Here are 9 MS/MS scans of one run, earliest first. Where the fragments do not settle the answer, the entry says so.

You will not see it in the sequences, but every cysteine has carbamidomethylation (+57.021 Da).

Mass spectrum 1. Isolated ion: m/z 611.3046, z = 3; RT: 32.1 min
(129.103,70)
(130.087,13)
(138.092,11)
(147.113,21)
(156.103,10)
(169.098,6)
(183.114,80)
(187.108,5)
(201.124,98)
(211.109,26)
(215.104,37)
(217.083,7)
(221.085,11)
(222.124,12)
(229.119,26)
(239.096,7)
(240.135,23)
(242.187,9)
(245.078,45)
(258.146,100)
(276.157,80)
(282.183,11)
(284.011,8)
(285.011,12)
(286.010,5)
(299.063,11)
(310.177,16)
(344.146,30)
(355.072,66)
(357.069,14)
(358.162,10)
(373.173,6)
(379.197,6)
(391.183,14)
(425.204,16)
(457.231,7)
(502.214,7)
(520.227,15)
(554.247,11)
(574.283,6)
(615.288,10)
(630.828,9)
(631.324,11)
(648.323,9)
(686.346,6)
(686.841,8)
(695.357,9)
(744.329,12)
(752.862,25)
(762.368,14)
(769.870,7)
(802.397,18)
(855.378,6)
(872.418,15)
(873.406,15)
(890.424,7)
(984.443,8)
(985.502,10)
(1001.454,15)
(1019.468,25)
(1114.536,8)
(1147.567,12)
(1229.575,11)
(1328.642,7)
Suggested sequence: EVVDELKQ[Deamidated]QNKEDEK, probability 99%
Source protein: EPM2A-interacting protein 1 (EPM2AIP1, Q7L775) | Protein positions: 439-453
Peaks accounted for: 129.103 (y1-H2O) | 130.087 (y1-NH3) | 147.113 (y1) | 187.108 (int VD-CO) | 201.124 (a2) | 211.109 (b2-H2O) | 215.104 (int VD) | 217.083 (int DE-CO) | 229.119 (b2) | 242.187 (int LK) | 245.078 (int DE) | 258.146 (y2-H2O) | 276.157 (y2) | 310.177 (b3-H2O) | 344.146 (int VDE) | 358.162 (int DEL) | 373.173 (y3-H2O) | 391.183 (y3) | 425.204 (b4-H2O) | 457.231 (int VDEL) | 502.214 (y4-H2O) | 520.227 (y4) | 554.247 (b5-H2O) | 574.283 (y9(2+)) | 630.828 (y10(2+)) | 631.324 (y10(2+)+i) | 648.323 (y5) | 686.346 (y11-H2O(2+)) | 686.841 (y11-NH3(2+)) | 752.862 (y12(2+)) | 762.368 (y6) | 769.870 (b13-H2O(2+)) | 802.397 (y13(2+)) | 872.418 (y7-H2O) | 873.406 (y7-NH3) | 890.424 (y7) | 1001.454 (y8-H2O) | 1019.468 (y8) | 1147.567 (y9)

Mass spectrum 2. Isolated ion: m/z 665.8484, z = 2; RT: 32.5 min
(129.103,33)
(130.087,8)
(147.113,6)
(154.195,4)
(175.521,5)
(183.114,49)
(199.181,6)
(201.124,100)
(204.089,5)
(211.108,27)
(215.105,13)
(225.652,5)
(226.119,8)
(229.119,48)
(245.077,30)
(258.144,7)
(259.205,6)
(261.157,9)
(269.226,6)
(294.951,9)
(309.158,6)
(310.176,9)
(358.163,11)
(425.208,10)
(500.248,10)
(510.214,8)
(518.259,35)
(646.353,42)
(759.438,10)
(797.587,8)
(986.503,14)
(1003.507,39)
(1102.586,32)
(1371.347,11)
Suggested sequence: EVVDELKQ[Deamidated]QNK, probability 45% or EVVDELKQQ[Deamidated]NK, probability 45% or EVVDELKQQN[Deamidated]K, probability 5%
Localization is not certain.
Source protein: EPM2A-interacting protein 1 (EPM2AIP1, Q7L775) | Protein positions: 439-449
Peaks accounted for (best match): 129.103 (y1-H2O) | 130.087 (y1-NH3) | 147.113 (y1) | 201.124 (a2) | 211.108 (b2-H2O) | 215.105 (int VD) | 229.119 (b2) | 245.077 (int DE) | 258.144 (int KQ[Deamidated]) | 261.157 (y2) | 310.176 (b3-H2O) | 358.163 (int DEL) | 425.208 (b4-H2O) | 500.248 (y4-H2O) | 518.259 (y4) | 646.353 (y5) | 759.438 (y6) | 1003.507 (y8) | 1102.586 (y9)

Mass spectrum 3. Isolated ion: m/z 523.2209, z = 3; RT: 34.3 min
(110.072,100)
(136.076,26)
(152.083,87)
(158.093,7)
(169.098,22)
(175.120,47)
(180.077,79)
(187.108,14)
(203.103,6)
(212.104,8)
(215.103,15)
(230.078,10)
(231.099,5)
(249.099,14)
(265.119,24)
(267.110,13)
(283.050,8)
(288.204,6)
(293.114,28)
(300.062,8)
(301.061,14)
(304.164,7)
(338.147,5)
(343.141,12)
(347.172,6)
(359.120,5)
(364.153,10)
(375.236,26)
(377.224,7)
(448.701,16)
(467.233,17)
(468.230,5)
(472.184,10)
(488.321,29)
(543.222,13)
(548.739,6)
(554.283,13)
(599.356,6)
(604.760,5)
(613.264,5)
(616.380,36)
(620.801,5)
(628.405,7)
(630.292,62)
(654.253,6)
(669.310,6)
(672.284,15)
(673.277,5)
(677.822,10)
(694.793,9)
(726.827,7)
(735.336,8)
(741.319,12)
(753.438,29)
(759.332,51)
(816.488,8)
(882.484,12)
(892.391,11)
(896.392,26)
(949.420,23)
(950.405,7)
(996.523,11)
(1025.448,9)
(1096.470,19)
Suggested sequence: [Acetyl]-HYEAEHEYYER, probability 99%
Source protein: EPM2A-interacting protein 1 (EPM2AIP1, Q7L775) | Protein positions: 57-67
Peaks accounted for: 110.072 (Imm-H) | 136.076 (Imm-Y) | 152.083 (a1) | 158.093 (y1-NH3) | 175.120 (y1) | 180.077 (b1) | 249.099 (int EH-H2O) | 265.119 (int YE-CO) | 267.110 (int EH) | 293.114 (int YE) | 304.164 (y2) | 338.147 (int AEH) | 343.141 (b2) | 364.153 (int YEA) | 448.701 (y6(2+)) | 472.184 (b3) | 543.222 (b4) | 548.739 (y8(2+)) | 613.264 (y9(2+)) | 630.292 (y4) | 654.253 (b5-H2O) | 694.793 (y10(2+)) | 741.319 (y5-H2O) | 759.332 (y5) | 896.392 (y6) | 1096.470 (y8)

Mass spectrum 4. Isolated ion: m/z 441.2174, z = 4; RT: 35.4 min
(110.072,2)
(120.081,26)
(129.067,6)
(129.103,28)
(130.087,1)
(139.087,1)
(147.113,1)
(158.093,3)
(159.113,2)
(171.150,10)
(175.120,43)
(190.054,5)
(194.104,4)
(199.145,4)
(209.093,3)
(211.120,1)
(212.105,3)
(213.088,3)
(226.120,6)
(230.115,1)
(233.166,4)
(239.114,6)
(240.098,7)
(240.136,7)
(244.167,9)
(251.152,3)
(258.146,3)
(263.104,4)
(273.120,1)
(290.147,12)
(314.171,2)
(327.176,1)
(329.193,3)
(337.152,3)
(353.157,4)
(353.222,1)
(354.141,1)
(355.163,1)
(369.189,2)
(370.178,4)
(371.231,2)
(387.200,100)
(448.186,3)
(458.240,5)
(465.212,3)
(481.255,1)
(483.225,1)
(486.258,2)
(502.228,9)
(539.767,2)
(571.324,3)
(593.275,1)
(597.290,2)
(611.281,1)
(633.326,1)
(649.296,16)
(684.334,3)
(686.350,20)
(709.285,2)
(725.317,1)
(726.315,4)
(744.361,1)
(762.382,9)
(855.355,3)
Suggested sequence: QQNKEDEKIFDPDR, probability 90%
Source protein: EPM2A-interacting protein 1 (EPM2AIP1, Q7L775) | Protein positions: 446-459
Peaks accounted for: 120.081 (Imm-F) | 158.093 (y1-NH3) | 175.120 (y1) | 194.104 (y3(2+)) | 213.088 (int DP) | 239.114 (b2-H2O) | 240.098 (b2-NH3) | 240.136 (int KE-H2O) | 258.146 (int KE) | 263.104 (int FD) | 273.120 (y2-NH3) | 290.147 (y2) | 353.157 (b3-H2O) | 353.222 (int EKI-H2O) | 354.141 (b3-NH3) | 369.189 (y3-H2O) | 370.178 (y3-NH3) | 371.231 (int EKI) | 387.200 (y3) | 481.255 (b4-H2O) | 486.258 (int DEKI) | 502.228 (y4) | 611.281 (b5-NH3) | 649.296 (y5) | 725.317 (b6-H2O) | 726.315 (b6-NH3) | 762.382 (y6) | 855.355 (b7-NH3)

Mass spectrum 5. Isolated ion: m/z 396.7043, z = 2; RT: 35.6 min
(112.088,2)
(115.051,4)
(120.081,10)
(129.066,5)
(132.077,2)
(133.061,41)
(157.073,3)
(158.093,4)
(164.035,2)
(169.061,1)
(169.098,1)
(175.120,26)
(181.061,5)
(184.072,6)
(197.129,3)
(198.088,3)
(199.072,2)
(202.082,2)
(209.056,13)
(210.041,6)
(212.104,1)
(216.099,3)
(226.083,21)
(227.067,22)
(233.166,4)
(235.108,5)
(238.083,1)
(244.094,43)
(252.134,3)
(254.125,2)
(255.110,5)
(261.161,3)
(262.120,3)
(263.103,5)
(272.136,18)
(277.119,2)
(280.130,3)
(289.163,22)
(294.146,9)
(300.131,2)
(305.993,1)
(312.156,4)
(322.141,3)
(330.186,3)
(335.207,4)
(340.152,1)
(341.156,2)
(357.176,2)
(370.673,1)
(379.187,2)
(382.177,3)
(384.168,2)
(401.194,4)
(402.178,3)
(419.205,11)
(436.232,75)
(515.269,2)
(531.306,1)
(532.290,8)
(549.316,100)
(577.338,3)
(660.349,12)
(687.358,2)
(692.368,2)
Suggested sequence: N[Deamidated]QLFNR, probability 90%
Source protein: EPM2A-interacting protein 1 (EPM2AIP1, Q7L775) | Protein positions: 163-168
Peaks accounted for: 112.088 (Imm-R-NH3) | 120.081 (Imm-F) | 158.093 (y1-NH3) | 175.120 (y1) | 216.099 (a2) | 226.083 (b2-H2O) | 227.067 (b2-NH3) | 233.166 (int LF-CO) | 244.094 (b2) | 261.161 (int LF) | 262.120 (int FN) | 272.136 (y2-NH3) | 289.163 (y2) | 340.152 (b3-NH3) | 357.176 (b3) | 419.205 (y3-NH3) | 436.232 (y3) | 531.306 (y4-H2O) | 532.290 (y4-NH3) | 549.316 (y4) | 660.349 (y5-NH3)

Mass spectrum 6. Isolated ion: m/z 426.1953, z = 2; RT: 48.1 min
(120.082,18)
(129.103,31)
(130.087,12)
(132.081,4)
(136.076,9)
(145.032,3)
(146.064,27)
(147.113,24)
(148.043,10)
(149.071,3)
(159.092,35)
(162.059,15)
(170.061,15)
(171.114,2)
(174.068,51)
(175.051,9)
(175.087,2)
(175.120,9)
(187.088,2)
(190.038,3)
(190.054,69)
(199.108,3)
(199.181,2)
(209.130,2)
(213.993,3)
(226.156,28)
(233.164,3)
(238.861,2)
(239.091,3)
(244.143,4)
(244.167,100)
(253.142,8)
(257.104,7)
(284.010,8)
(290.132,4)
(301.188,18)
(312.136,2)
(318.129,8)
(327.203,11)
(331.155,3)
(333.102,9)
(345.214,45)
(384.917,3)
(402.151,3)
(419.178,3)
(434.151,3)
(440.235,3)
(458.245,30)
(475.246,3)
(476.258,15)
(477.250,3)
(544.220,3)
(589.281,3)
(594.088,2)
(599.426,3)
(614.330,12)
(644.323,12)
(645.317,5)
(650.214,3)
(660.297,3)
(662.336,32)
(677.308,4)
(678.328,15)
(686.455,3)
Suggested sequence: [Acetyl]-M[Oxidation]WMTPK, probability 99%
Source protein: EPM2A-interacting protein 1 (EPM2AIP1, Q7L775) | Protein positions: 1-6
Peaks accounted for: 129.103 (y1-H2O) | 130.087 (y1-NH3) | 147.113 (y1) | 159.092 (Imm-W) | 162.059 (a1) | 171.114 (int TP-CO) | 190.054 (b1) | 199.108 (int TP) | 226.156 (y2-H2O) | 244.167 (y2) | 290.132 (int WM-CO) | 312.136 (b2-CH4SO) | 318.129 (int WM) | 327.203 (y3-H2O) | 345.214 (y3) | 419.178 (int WMT) | 458.245 (y4-H2O) | 476.258 (y4) | 644.323 (y5-H2O) | 662.336 (y5)

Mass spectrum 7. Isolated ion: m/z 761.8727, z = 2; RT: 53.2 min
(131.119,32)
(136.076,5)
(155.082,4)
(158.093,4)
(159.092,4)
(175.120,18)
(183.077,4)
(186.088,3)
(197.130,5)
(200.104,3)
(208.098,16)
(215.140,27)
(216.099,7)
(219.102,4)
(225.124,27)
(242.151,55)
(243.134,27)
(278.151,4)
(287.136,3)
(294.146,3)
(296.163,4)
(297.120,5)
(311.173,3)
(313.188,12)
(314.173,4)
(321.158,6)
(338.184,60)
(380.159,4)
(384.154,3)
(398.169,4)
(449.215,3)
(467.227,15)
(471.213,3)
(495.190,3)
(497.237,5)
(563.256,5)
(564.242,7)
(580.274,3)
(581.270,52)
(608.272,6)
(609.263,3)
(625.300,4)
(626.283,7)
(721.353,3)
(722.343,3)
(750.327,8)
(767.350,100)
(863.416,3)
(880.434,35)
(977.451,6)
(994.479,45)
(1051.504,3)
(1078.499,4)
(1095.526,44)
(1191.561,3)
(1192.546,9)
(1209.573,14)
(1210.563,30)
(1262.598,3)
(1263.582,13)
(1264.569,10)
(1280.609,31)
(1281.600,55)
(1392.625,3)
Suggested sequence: LQAN[Deamidated]TNLWNEYR, probability 90% or LQ[Deamidated]ANTNLWNEYR, probability 5%
Localization is not certain.
Source protein: EPM2A-interacting protein 1 (EPM2AIP1, Q7L775) | Protein positions: 510-521
Peaks accounted for (best match): 136.076 (Imm-Y) | 158.093 (y1-NH3) | 159.092 (Imm-W) | 175.120 (y1) | 200.104 (int QA) | 216.099 (int TN) | 225.124 (b2-NH3) | 242.151 (b2) | 296.163 (b3-NH3) | 313.188 (b3) | 321.158 (y2-NH3) | 338.184 (y2) | 449.215 (y3-H2O) | 467.227 (y3) | 563.256 (y4-H2O) | 564.242 (y4-NH3) | 581.270 (y4) | 625.300 (b6-H2O) | 626.283 (b6-NH3) | 750.327 (y5-NH3) | 767.350 (y5) | 863.416 (y6-NH3) | 880.434 (y6) | 977.451 (y7-NH3) | 994.479 (y7) | 1078.499 (y8-NH3) | 1095.526 (y8) | 1192.546 (y9-H2O) | 1210.563 (y9) | 1263.582 (y10-H2O) | 1264.569 (y10-NH3) | 1281.600 (y10) | 1392.625 (y11-NH3)

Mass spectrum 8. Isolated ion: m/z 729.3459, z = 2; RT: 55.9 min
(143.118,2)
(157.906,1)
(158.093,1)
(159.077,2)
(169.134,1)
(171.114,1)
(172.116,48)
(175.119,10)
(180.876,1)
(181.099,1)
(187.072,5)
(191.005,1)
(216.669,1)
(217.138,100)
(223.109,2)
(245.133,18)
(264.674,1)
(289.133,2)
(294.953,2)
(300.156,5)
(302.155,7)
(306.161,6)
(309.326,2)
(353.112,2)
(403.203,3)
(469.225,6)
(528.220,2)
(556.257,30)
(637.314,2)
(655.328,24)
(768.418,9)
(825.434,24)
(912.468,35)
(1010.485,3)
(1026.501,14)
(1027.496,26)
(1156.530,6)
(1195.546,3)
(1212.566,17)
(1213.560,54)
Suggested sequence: MIGEN[Deamidated]SGLVSYMR, probability 99%
Source protein: EPM2A-interacting protein 1 (EPM2AIP1, Q7L775) | Protein positions: 252-264
Peaks accounted for: 143.118 (int IG-CO) | 158.093 (y1-NH3) | 159.077 (int GE-CO) | 171.114 (int IG) | 175.119 (y1) | 187.072 (int GE) | 217.138 (a2) | 245.133 (b2) | 289.133 (y2-NH3) | 300.156 (int IGE) | 302.155 (b3) | 306.161 (y2) | 469.225 (y3) | 528.220 (b5-H2O) | 556.257 (y4) | 637.314 (y5-H2O) | 655.328 (y5) | 768.418 (y6) | 825.434 (y7) | 912.468 (y8) | 1027.496 (y9) | 1156.530 (y10) | 1195.546 (y11-H2O) | 1213.560 (y11)

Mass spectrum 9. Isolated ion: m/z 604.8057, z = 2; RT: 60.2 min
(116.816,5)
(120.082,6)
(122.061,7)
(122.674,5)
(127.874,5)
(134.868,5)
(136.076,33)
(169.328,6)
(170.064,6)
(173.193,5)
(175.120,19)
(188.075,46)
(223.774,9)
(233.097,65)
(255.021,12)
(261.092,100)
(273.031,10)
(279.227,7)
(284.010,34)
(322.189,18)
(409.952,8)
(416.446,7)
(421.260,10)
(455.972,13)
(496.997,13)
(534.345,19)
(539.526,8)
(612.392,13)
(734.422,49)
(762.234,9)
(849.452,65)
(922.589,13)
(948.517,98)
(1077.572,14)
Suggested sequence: MEVDEALVFR, probability 99%
Source protein: EPM2A-interacting protein 1 (EPM2AIP1, Q7L775) | Protein positions: 10-19
Peaks accounted for: 120.082 (Imm-F) | 175.120 (y1) | 233.097 (a2) | 261.092 (b2) | 322.189 (y2) | 421.260 (y3) | 534.345 (y4) | 734.422 (y6) | 849.452 (y7) | 948.517 (y8) | 1077.572 (y9)

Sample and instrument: Sample organism: Homo sapiens. Proteins were subjected to digestion with trypsin. Frag. method: HCD.